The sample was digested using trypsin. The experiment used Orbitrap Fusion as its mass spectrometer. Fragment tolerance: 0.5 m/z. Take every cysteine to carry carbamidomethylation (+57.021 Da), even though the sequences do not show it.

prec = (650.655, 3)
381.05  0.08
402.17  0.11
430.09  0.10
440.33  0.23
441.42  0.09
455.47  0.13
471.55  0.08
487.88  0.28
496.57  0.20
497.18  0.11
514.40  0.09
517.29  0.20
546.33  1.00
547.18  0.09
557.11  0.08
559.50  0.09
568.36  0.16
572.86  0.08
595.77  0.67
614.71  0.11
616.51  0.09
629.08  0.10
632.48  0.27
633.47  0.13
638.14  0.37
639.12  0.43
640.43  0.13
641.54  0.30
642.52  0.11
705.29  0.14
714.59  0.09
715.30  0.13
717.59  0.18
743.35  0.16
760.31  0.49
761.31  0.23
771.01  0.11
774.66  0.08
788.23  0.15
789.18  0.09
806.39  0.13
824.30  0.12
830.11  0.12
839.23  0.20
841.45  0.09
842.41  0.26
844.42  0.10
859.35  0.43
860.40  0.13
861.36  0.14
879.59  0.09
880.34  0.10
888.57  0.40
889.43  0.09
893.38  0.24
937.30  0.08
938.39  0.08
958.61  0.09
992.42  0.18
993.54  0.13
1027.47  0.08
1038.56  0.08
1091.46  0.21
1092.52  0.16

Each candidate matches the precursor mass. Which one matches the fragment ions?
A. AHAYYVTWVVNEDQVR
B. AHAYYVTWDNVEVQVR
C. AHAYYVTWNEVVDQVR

Result: A, AHAYYVTWVVNEDQVR.

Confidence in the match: confident
Assigned peaks: 402.17 [y3+] | 517.29 [y4+] | 760.31 [y6+] | 859.35 [y7+] | 572.86 [y9++] | 705.29 [b6+] | 806.39 [b7+] | 992.42 [b8+] | 497.18 [b8++] | 1091.46 [b9+] | 546.33 [b9++] | 595.77 [b10++] | 717.59 [b12++] | 774.66 [b13++] | 888.57 [b15++] | 842.41 [y7-NH3+] | 487.88 [b8-H2O++] | 761.31 [y6+ M+1] | 860.40 [y7+ M+1] | 993.54 [b8+ M+1] | 1092.52 [b9+ M+1]